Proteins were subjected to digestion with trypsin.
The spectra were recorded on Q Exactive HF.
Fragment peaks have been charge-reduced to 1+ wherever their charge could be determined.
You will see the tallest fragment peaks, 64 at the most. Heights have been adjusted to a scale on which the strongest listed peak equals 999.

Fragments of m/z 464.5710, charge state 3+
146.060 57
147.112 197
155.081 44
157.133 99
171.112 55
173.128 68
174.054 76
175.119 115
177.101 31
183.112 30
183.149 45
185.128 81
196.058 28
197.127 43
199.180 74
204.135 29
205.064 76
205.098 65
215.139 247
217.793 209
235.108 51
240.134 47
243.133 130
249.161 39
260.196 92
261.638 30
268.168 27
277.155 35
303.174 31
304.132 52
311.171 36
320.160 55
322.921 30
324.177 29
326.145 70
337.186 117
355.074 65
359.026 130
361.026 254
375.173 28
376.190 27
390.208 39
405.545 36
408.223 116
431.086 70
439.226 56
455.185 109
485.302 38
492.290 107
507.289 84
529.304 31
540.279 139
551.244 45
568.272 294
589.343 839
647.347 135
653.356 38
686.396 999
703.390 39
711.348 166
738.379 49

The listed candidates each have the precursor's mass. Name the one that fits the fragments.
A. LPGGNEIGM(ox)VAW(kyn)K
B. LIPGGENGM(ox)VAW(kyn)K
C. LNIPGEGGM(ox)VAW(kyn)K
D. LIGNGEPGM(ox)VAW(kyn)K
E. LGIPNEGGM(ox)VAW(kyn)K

Choice A, LPGGNEIGM(ox)VAW(kyn)K.

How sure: 85%
Peak annotations:
147.112: y1
337.186: y2
408.223: y3
507.289: y4
711.348: y6
268.168: b3
439.226: b5
568.272: b6
738.379: b8
320.160: y2-NH3
647.347: y6-CH4SO
551.244: b6-NH3
183.149: a2
540.279: a6